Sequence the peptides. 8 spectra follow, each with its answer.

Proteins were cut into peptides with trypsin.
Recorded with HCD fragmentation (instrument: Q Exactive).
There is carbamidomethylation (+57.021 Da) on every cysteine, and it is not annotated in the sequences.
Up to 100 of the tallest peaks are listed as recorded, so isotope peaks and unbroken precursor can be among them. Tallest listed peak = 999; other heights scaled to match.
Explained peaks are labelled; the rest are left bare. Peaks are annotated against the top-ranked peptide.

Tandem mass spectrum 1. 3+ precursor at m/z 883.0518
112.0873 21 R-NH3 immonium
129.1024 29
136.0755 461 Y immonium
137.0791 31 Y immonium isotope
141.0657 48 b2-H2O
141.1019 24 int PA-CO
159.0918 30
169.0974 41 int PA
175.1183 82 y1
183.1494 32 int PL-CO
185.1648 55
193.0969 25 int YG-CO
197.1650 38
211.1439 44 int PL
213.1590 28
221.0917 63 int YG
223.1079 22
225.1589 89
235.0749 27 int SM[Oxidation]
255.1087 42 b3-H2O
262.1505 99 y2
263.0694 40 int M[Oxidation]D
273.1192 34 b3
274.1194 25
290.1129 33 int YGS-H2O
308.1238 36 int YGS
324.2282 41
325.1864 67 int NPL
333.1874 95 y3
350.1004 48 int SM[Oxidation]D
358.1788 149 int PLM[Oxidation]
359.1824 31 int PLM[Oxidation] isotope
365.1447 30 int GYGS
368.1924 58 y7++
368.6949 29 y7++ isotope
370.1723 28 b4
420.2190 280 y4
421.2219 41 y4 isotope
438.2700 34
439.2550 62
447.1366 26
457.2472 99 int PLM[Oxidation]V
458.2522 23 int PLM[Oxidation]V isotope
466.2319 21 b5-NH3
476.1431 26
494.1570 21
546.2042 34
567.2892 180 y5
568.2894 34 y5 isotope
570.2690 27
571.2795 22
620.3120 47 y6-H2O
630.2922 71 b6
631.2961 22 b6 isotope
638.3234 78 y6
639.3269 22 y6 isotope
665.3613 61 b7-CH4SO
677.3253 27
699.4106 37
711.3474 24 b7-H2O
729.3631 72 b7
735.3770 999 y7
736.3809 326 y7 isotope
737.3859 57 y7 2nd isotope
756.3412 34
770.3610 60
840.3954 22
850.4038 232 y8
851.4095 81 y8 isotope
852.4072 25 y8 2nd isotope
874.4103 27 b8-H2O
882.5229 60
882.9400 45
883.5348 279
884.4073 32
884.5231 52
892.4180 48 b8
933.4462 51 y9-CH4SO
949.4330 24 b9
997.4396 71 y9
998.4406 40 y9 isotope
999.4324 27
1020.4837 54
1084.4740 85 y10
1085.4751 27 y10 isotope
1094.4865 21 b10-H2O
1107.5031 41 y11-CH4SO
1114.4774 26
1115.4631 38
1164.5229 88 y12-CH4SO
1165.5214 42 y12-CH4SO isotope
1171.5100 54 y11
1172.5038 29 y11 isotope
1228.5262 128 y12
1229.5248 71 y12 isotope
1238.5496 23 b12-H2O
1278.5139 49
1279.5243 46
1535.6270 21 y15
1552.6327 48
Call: GTNPLM[Oxidation]VYGYGSYGSSM[Oxidation]DPAFSASR 0.99

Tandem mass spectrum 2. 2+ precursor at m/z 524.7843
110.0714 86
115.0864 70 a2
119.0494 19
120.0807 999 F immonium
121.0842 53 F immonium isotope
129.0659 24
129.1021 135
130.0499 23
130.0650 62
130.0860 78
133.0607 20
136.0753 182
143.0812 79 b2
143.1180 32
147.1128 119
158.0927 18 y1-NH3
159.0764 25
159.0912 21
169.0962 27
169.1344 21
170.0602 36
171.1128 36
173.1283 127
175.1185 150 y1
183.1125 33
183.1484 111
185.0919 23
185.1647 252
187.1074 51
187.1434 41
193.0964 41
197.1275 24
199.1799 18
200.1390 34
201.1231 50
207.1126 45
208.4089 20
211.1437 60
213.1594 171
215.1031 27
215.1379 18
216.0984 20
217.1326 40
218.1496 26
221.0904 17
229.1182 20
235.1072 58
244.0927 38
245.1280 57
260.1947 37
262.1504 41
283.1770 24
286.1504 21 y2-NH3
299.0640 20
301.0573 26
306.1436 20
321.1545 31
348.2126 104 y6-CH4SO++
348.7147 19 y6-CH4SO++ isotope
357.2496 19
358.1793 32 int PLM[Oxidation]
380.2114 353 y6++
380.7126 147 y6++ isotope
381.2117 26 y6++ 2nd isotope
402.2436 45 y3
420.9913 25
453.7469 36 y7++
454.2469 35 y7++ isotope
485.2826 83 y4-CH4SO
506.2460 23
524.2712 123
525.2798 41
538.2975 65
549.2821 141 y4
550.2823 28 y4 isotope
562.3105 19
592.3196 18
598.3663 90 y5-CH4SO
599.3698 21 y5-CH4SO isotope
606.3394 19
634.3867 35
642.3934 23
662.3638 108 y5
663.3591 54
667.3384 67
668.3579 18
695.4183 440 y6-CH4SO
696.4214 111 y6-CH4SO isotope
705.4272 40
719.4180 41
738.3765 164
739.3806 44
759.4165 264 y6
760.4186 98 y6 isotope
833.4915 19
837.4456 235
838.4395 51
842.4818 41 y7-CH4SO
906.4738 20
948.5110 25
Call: AAFPLM[Oxidation]VQR 0.99

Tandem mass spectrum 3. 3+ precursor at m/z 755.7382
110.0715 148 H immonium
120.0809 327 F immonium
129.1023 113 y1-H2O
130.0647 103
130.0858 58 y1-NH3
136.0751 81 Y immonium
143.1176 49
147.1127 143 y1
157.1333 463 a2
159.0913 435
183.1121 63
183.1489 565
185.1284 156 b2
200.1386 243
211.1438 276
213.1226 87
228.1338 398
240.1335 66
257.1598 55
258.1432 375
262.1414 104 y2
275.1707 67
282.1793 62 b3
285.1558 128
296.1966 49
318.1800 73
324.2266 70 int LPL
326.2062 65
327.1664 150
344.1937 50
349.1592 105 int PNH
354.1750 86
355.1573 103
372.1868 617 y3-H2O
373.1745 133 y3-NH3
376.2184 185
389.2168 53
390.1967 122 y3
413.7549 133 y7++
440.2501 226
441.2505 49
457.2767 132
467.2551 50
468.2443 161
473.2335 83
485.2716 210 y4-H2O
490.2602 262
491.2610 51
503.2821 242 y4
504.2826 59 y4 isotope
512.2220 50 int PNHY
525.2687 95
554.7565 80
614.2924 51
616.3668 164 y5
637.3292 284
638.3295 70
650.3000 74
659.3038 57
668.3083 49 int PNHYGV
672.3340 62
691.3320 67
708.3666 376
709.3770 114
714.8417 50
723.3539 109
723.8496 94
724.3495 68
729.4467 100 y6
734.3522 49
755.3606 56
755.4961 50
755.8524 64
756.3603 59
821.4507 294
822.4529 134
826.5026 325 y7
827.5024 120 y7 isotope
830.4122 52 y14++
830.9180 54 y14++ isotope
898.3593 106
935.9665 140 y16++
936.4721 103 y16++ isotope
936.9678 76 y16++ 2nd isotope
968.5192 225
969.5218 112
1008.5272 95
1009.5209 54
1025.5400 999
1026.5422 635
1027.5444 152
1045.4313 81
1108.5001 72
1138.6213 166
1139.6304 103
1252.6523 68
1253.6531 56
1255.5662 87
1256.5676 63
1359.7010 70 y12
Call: ALPLPNHYGVDDFPLIIQDK 0.99

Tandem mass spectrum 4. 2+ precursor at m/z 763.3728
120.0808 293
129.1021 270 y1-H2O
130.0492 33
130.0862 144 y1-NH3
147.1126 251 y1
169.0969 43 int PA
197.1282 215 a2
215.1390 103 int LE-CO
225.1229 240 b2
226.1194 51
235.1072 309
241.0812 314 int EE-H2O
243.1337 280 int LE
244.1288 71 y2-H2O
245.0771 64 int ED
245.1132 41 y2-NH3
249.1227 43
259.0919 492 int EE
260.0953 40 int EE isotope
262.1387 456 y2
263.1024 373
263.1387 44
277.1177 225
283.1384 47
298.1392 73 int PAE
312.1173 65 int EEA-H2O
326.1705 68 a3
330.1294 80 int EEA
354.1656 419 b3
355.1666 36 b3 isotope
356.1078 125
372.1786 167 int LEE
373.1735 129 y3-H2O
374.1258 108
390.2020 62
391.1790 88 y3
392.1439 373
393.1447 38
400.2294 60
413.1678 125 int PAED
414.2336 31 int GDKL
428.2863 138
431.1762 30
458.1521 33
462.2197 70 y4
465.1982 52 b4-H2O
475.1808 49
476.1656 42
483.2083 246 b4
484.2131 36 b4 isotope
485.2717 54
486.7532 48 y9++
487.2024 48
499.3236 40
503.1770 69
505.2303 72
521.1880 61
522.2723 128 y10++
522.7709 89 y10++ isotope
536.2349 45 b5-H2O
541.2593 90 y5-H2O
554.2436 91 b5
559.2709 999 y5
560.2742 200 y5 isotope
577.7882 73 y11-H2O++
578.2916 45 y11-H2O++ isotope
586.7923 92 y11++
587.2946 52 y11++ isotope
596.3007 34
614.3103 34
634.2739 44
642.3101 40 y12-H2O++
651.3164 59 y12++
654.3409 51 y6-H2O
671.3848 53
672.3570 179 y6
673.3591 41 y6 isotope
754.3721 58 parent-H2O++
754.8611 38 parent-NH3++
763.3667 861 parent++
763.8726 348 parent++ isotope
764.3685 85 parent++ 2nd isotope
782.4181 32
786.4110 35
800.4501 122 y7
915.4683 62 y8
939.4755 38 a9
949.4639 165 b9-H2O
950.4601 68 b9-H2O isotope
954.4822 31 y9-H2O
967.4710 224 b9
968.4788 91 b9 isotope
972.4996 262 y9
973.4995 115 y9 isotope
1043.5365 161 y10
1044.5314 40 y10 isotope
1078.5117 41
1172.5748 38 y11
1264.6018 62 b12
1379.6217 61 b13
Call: [Gln->pyro-Glu]-QLEEAGDKLPAEDK 0.99

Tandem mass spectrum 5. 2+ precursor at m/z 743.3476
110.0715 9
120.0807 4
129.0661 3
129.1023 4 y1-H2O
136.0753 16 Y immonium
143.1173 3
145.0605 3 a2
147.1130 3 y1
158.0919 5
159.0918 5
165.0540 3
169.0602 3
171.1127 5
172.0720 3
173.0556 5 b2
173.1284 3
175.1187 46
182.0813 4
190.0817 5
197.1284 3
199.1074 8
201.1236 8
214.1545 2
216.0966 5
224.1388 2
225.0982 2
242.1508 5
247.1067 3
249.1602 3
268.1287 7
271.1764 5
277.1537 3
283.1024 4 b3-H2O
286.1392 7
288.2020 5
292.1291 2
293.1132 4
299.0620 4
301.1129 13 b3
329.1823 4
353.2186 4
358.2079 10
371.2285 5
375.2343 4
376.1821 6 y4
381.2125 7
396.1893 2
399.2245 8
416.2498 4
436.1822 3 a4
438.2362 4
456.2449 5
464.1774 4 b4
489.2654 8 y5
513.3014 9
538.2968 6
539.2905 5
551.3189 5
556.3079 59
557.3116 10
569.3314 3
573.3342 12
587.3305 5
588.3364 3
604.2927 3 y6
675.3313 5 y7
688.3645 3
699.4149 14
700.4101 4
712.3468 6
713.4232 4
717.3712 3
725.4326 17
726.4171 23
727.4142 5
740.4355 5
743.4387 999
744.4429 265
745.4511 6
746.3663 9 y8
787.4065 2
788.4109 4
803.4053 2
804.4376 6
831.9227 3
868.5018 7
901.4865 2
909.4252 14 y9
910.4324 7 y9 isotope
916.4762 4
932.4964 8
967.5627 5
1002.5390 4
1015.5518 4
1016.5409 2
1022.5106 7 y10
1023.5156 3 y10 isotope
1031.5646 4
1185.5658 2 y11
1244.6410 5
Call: DGQYLYAADLGGDK 0.99

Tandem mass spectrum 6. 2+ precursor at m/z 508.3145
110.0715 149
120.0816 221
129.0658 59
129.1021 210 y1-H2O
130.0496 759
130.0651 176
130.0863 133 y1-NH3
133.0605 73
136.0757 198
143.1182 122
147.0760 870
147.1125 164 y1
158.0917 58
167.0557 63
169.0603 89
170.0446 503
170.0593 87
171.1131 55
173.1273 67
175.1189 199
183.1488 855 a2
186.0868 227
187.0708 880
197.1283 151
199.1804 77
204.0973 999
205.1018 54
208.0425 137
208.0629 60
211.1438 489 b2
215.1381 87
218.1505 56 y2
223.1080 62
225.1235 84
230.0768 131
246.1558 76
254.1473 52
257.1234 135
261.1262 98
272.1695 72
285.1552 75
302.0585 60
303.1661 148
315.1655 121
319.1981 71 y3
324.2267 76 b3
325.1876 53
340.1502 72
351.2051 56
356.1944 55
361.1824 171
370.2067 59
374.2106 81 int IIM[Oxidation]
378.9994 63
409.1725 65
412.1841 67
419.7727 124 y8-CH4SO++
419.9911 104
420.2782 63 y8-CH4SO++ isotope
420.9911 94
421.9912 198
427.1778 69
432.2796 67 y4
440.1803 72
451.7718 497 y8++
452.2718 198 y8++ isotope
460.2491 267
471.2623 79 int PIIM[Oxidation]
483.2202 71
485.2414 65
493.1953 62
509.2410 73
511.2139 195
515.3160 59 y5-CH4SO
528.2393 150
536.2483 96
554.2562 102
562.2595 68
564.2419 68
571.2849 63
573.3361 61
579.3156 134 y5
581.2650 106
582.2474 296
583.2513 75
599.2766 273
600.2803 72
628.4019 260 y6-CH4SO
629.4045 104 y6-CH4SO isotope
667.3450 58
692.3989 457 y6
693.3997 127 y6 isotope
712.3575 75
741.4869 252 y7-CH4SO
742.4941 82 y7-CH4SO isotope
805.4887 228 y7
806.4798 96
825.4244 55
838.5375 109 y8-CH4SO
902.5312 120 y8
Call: LPIIM[Oxidation]LTAK 0.99

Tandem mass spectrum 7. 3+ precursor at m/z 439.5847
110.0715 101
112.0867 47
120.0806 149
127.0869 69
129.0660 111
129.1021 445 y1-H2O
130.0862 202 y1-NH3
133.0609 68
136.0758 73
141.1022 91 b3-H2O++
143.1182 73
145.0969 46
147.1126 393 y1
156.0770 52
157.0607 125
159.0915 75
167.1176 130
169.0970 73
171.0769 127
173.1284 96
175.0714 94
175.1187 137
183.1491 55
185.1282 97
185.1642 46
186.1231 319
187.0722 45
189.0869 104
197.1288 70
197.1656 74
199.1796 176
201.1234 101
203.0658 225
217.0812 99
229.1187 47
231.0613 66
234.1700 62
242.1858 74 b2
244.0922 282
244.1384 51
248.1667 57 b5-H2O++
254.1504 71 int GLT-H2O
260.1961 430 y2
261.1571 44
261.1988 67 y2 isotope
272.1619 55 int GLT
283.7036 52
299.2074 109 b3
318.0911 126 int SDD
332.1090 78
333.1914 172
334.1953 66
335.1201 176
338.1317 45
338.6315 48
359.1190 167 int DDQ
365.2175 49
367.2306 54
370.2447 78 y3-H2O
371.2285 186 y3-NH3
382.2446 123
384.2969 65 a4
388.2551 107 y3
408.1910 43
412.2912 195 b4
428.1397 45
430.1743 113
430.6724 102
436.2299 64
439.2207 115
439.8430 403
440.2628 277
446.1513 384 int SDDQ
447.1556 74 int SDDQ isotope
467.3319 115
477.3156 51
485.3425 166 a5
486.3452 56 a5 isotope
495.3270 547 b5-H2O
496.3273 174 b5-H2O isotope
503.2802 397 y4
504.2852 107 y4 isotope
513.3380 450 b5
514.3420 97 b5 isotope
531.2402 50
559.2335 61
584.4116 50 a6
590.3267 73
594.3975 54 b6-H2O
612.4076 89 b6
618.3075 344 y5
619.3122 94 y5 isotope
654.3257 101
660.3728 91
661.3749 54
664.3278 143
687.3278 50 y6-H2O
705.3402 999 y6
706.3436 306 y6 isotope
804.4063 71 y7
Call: KLGLTVSDDQIK 0.99

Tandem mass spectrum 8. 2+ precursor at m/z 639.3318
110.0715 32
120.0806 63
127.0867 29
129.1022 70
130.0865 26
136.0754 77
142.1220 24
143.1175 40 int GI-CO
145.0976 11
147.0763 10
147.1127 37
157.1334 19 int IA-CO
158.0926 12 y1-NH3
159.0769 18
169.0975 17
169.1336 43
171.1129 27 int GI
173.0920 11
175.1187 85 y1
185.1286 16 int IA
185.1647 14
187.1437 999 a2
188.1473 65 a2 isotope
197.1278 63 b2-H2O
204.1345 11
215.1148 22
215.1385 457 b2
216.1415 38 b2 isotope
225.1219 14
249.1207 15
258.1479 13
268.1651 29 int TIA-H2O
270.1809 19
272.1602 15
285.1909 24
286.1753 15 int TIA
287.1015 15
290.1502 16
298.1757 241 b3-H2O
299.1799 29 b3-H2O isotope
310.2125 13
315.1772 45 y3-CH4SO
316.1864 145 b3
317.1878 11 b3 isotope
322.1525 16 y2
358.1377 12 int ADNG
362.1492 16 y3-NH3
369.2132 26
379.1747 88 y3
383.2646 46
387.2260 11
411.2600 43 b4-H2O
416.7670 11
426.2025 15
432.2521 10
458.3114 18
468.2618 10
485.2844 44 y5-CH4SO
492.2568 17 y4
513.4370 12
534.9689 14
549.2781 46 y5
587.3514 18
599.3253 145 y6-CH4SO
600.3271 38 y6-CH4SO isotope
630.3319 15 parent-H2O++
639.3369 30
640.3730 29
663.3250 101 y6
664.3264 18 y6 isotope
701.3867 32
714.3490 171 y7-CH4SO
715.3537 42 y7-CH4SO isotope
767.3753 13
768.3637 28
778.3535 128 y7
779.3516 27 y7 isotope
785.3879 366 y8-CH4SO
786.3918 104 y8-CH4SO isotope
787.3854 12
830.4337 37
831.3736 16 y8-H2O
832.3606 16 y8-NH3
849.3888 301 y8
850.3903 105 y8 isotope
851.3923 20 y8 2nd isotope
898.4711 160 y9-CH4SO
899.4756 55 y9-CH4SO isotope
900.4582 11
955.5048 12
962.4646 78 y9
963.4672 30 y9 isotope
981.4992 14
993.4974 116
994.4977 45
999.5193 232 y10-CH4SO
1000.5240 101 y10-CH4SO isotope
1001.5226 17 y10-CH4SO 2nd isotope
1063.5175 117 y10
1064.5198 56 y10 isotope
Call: TLTIADNGIGM[Oxidation]R 0.99